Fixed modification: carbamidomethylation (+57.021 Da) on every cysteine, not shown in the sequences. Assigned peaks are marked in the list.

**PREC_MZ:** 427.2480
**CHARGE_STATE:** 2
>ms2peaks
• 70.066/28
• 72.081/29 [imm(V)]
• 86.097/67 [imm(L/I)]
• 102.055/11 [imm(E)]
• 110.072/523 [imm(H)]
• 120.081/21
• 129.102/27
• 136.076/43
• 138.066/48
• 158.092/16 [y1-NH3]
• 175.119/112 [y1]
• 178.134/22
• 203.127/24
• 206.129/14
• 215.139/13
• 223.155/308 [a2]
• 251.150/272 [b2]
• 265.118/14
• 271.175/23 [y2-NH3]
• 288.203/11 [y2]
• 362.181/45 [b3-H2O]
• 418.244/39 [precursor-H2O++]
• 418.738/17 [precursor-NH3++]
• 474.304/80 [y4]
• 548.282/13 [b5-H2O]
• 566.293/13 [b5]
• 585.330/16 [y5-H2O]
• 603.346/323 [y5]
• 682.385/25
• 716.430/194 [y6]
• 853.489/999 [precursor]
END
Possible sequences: {"HLESVIR": "95%"}
Mods: none; Monoisotopic mass: 852.4818 Da; Precursor mass error: -0.4 ppm; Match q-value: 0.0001; Observed mass: 852.481 Da; Residues the ladder does not order: S4-V5

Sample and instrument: The biological source of the sample is Arabidopsis thaliana. Experimental condition: strain: Col-0; material: root; treatment: biotin 150 µM, 1 h; extract: streptavidin pull-down of biotinylated proteins. The protein sample was treated with trypsin for digestion. Spectra were acquired on Q Exactive HF. Fragment peaks have been charge-reduced to 1+ wherever their charge could be determined.